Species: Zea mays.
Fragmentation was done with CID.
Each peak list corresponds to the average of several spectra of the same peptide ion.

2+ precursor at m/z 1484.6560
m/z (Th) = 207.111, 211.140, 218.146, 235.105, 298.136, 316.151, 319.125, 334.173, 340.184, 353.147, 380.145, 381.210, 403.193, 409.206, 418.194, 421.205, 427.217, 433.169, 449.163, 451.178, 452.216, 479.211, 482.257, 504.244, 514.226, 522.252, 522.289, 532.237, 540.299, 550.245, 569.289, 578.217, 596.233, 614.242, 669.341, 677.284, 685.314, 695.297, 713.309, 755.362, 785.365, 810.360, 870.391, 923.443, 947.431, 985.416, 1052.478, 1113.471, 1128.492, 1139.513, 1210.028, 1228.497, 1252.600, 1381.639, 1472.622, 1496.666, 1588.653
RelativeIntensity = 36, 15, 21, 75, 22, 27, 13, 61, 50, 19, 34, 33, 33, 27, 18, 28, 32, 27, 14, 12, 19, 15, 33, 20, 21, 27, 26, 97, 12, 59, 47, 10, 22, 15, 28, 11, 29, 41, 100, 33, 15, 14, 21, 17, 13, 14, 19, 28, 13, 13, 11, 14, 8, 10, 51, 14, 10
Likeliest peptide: SFVSEYPIESIEDPFDQDDWSTYAK, almost certain, 99%
PTMs: none
Chemical formula: C135H186N28O48
Monoisotopic mass: 2967.2974 Da
Bonds covered: 21 of 24
Species: Zea mays
Order not shown by the fragments: S1-F2, P14-F15, A24-K25
Assigned peaks:
207.111 → a2
211.140 → internal-PI
218.146 → y2
235.105 → b2
298.136 → internal-VSE-H2O
316.151 → internal-VSE
334.173 → b3
340.184 → internal-PIE
380.145 → internal-SEY
381.210 → y3
403.193 → b4-H2O
421.205 → b4
427.217 → internal-PIES
479.211 → internal-VSEY
482.257 → y4
522.252 → a5
532.237 → b5-H2O
540.299 → internal-PIESI
550.245 → b5
569.289 → y5
669.341 → internal-PIESIE
685.314 → a6
695.297 → b6-H2O
713.309 → b6
755.362 → y6
810.360 → b7
870.391 → y7
923.443 → b8
985.416 → y8
1052.478 → b9
1113.471 → y9
1128.492 → y19^2
1139.513 → b10
1210.028 → y20^2
1228.497 → y10
1252.600 → b11
1381.639 → b12
1472.622 → y12
1496.666 → b13